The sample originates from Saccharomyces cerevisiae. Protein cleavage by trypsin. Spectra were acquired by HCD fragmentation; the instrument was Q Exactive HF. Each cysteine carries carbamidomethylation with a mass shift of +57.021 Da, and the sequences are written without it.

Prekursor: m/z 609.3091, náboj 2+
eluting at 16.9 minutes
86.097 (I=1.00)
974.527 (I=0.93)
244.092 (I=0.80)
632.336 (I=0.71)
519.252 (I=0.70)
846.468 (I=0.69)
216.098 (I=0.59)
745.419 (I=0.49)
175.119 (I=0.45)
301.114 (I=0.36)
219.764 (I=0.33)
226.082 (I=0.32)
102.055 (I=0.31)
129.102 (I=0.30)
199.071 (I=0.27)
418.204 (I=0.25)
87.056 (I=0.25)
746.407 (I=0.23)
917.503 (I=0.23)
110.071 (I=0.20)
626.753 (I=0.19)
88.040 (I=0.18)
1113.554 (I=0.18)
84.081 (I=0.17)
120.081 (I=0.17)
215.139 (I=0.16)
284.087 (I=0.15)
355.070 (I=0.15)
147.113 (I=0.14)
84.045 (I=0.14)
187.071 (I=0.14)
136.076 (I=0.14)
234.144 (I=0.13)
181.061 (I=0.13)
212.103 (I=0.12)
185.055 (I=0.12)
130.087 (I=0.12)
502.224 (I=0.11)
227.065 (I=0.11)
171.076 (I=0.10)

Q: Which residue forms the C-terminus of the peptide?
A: The residue is arginine (R).

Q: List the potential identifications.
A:
- NEGATLITGGER (0.99)

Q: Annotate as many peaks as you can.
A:
- imm. L/I, 86.097
- y10, 974.527
- b2, 244.092
- y6, 632.336
- y5, 519.252
- y8, 846.468
- a2, 216.098
- y7, 745.419
- y1, 175.119
- b3, 301.114
- b2-H2O, 226.082
- imm. E, 102.055
- y4, 418.204
- a1, 87.056
- y9, 917.503
- internal TL, 215.139
- b3-NH3, 284.087
- imm. E-H2O, 84.045
- internal EG, 187.071
- y5-NH3, 502.224
- b2-NH3, 227.065

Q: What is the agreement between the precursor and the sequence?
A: The error is -0.9 ppm, given a calculated m/z of 609.3097.

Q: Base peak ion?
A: That's imm. L/I at m/z 86.097, in other words the immonium ion of leucine or isoleucine.

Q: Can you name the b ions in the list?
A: b2 and b3.

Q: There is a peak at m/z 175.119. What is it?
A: That peak, m/z 175.119, is y1: the last residue (R), charge 1+.